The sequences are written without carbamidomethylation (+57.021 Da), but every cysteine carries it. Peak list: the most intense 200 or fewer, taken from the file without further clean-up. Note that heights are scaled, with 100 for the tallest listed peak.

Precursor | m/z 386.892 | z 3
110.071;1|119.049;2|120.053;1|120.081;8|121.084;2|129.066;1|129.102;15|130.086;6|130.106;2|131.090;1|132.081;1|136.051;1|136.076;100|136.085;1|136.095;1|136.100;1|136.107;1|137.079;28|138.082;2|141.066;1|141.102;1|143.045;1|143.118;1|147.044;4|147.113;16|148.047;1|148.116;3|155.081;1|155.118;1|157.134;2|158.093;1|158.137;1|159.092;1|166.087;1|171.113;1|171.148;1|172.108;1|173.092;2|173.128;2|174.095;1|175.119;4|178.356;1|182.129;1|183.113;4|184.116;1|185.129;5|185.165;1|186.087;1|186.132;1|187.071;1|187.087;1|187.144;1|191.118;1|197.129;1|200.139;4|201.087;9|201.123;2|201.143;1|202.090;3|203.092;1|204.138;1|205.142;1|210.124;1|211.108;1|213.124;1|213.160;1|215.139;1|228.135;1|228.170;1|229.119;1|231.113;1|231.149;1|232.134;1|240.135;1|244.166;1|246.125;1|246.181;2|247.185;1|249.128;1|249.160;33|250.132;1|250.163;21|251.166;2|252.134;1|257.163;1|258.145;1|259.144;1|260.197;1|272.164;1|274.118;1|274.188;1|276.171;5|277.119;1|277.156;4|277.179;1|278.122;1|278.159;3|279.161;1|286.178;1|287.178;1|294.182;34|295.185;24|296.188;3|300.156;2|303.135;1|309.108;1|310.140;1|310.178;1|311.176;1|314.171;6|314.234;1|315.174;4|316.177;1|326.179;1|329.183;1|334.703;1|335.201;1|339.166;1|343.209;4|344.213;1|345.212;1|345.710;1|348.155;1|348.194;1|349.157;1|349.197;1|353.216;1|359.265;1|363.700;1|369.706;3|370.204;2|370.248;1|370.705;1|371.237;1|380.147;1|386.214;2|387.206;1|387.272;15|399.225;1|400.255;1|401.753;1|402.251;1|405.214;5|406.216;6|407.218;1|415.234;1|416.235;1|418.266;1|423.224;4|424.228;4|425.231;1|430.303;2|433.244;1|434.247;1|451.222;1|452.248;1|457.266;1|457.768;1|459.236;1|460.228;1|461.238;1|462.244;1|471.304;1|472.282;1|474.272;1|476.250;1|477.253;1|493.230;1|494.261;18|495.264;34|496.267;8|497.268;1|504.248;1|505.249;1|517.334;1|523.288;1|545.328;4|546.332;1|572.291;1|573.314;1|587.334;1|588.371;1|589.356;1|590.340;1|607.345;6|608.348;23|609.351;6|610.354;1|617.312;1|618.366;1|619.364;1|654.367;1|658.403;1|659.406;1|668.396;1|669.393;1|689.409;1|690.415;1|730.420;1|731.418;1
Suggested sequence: QVEIAFKPAR (confidence 0.90)
Modified residues: none | Share of listed intensity explained: 6% | Precursor neutral mass: 1157.654 Da | Order not shown by the fragments: Q1-V2, A5-F6
Peak annotations: 175.119 y1; 343.209 y3; 172.108 y3++; 471.304 y4; 689.409 y6; 345.212 y6++; 401.753 y7++; 228.135 b2; 457.266 b8++; 158.093 y1-NH3; 326.179 y3-NH3; 210.124 b2-H2O; 211.108 b2-NH3; 339.166 b3-H2O; 452.248 b4-H2O; 523.288 b5-H2O; 200.139 a2; 329.183 a3; 120.081 F immonium; 121.084 F immonium M+1; 201.143 a2 M+1; 344.213 y3 M+1; 345.710 y6++ M+1; 457.768 b8++ M+1; 690.415 y6 M+1

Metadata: Taxonomy: Arabidopsis thaliana. The proteins were cleaved with trypsin. Instrument used: Orbitrap Fusion Lumos. Fragmentation used: HCD.